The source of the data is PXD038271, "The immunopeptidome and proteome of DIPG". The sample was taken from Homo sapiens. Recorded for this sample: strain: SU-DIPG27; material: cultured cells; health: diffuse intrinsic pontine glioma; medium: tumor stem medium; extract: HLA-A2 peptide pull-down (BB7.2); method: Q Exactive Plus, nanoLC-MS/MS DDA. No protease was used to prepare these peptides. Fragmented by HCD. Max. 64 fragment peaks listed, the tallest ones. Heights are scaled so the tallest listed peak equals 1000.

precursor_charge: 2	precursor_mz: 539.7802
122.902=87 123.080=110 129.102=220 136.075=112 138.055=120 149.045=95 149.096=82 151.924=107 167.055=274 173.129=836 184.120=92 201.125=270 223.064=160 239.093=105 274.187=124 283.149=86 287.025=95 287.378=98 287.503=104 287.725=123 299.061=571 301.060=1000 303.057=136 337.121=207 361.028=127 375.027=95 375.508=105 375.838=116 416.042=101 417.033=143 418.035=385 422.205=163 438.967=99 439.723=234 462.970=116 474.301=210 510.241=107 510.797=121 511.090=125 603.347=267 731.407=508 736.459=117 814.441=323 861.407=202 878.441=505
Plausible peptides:
1. SIM[Oxidation]QESIRV 0.99
Chemical formula: C44H79N13O16S | Precursor mass error: -2.8 ppm | Share of listed intensity explained: 37% | Protein match: WASH complex subunit 5 (WASHC5, Q12768) | Species: Homo sapiens | Measured neutral mass: 1077.546 Da
Assignments:
122.902=87(?) 123.080=110(?) 129.102=220(?) 136.075=112(?) 138.055=120(?) 149.045=95(?) 149.096=82(?) 151.924=107(?) 167.055=274(?) 173.129=836(a2) 184.120=92(?) 201.125=270(b2) 223.064=160(?) 239.093=105(?) 274.187=124(y2) 283.149=86(?) 287.025=95(?) 287.378=98(?) 287.503=104(?) 287.725=123(?) 299.061=571(?) 301.060=1000(?) 303.057=136(?) 337.121=207(?) 361.028=127(?) 375.027=95(?) 375.508=105(?) 375.838=116(?) 416.042=101(?) 417.033=143(?) 418.035=385(?) 422.205=163(?) 438.967=99(?) 439.723=234(y7²⁺) 462.970=116(?) 474.301=210(y4) 510.241=107(?) 510.797=121(?) 511.090=125(?) 603.347=267(y5) 731.407=508(y6) 736.459=117(?) 814.441=323(y7-CH4SO) 861.407=202(y7-NH3) 878.441=505(y7)